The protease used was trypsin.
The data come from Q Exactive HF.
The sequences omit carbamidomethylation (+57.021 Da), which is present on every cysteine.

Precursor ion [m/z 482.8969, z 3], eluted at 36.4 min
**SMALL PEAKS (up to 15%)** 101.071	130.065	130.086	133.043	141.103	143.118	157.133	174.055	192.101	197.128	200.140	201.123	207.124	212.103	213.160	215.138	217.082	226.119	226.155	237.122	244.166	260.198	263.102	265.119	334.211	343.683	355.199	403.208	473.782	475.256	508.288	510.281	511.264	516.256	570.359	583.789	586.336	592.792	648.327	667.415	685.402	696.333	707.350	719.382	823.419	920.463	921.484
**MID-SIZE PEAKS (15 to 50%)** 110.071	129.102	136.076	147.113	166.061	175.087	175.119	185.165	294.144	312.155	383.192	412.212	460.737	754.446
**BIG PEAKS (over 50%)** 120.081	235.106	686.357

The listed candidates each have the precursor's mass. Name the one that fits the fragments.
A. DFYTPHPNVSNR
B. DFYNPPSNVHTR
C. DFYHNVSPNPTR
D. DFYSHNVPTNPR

A fits best.

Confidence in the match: 99%
Peak labels:
175.119: y1
475.256: y4
686.357: y6
343.683: y6++
823.419: y7
412.212: y7++
920.463: y8
460.737: y8++
511.264: y9++
592.792: y10++
263.102: b2
403.208: y7-H2O++
583.789: y10-H2O++
235.106: a2
212.103: int PN
237.122: int YT-CO
265.119: int YT
110.071: H immonium
120.081: F immonium
136.076: Y immonium